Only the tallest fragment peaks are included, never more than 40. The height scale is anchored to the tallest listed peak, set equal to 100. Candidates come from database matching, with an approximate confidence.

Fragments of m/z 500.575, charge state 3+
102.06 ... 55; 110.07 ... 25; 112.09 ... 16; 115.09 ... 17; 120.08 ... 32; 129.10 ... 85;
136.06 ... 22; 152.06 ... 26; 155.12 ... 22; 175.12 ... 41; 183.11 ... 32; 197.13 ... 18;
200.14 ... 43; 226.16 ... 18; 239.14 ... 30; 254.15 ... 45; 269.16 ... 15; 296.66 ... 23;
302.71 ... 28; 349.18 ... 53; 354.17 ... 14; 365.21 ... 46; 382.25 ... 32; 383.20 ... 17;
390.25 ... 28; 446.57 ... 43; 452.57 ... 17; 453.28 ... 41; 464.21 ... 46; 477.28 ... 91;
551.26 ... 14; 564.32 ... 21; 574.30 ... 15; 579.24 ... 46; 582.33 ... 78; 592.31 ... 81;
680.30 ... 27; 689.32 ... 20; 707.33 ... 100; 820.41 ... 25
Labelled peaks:
* 102.06 = Imm-E
* 112.09 = Imm-R-NH3
* 129.10 = y1-H2O
* 183.11 = b2-NH3
* 200.14 = b2
* 239.14 = y4²⁺
* 269.16 = b3-H3PO4
* 296.66 = y5²⁺
* 354.17 = y6²⁺
* 382.25 = b4-H3PO4
* 390.25 = y3
* 453.28 = b5-H3PO4
* 477.28 = y4
* 551.26 = b5
* 574.30 = y5-H2O
* 582.33 = b6-H3PO4
* 592.31 = y5
* 680.30 = b6
* 689.32 = y6-H2O
* 707.33 = y6
* 820.41 = y7
Candidates, best first:
1. KAS[Phospho]LAELDDSSRK (99%)
Modified residues: phosphorylation on S3
Molecular formula: C58H103N18O26P
Backbone bonds with an ion: 7 of 12
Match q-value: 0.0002
From protein: Plus3 domain-containing protein (NCU03956, Q7RZB2)
Residues: 163-175
Observed mass: 1498.703 Da
Order not fixed by the main ion series: K1-A2, S3-A5, S11-K13

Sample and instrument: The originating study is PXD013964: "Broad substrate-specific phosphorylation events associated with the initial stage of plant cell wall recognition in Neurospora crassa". Organism(s): Neurospora crassa. Sample conditions: strain: FGSC 2489; genotype: wild type; medium: Vogel's salts, pre-grown on 2% sucrose; treatment: cellobiose; dose: 0.5%; time: 2 minute; extract: IMAC phosphopeptide enrichment. The proteins had been digested by trypsin. Spectra from Q Exactive.